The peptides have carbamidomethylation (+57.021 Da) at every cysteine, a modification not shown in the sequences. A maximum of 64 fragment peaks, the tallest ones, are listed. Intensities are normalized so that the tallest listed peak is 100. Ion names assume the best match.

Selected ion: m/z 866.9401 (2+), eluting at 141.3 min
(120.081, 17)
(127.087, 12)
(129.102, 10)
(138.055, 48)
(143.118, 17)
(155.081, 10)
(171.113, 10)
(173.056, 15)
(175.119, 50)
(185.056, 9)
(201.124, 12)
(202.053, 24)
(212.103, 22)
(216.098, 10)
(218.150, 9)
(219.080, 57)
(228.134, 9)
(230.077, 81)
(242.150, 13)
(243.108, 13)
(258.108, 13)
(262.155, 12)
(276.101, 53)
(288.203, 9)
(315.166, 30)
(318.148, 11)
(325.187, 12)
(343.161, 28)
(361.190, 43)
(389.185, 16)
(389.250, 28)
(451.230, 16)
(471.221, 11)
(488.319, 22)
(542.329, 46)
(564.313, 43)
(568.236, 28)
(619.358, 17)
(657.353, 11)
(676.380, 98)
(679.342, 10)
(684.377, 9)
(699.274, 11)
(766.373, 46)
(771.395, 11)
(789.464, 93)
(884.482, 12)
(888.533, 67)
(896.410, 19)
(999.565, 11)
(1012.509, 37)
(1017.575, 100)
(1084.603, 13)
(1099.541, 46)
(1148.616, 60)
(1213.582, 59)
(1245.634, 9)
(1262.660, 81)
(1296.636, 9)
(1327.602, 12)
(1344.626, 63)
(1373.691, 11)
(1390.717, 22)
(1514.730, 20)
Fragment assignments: [(175.119, "y1 +R"), (288.203, "y2 +L"), (389.250, "y3 +T"), (488.319, "y4 +V"), (619.358, "y5 +M"), (676.380, "y6 +G"), (789.464, "y7 +L"), (888.533, "y8 +V"), (1017.575, "y9 +E"), (1148.616, "y10 +M"), (1262.660, "y11 +N"), (1390.717, "y12 +Q"), (173.056, "b2 +DG"), (230.077, "b3 +G"), (343.161, "b4 +L"), (471.221, "b5 +Q"), (1344.626, "b13"), (999.565, "y9-H2O"), (1245.634, "y11-NH3"), (1373.691, "y12-NH3"), (568.236, "b6-NH3"), (699.274, "b7-NH3"), (1327.602, "b13-NH3"), (315.166, "a4"), (143.118, "int. GL-CO"), (171.113, "int. GL"), (201.124, "int. VT"), (228.134, "int. GGL"), (242.150, "int. LQ"), (243.108, "int. QN")]
Sequences that fit:
#1 DGGLQNMEVLGMVTLR (99%)
Mods: none | Molecular formula: C72H125N21O24S2 | Error: +0.5 ppm | Share of listed intensity explained: 56% | Bond coverage: 14 of 15 | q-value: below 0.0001 | Source protein: Coatomer subunit delta (arcn1b, A0A8C4DWD4) | Precursor neutral mass: 1731.866 Da | Residues whose order the peaks leave open: D1-G2
Another precursor seems to contribute: AM(ox)GIMNSFVSDIFER/2 at m/z 866.91, with b2 219.080, b3 276.101, b4 389.185, y3 451.230, y4 564.313, y5 679.342, y6 766.373, y8 1012.509, y9 1099.541, y10 1213.582, y13 1514.730

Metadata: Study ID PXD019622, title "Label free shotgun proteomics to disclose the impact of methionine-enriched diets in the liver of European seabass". Sample organism: Dicentrarchus labrax. Sample conditions: material: liver; time: 85 days of feeding. Peptides were produced with trypsin as the protease. Analysis was carried out on Q Exactive.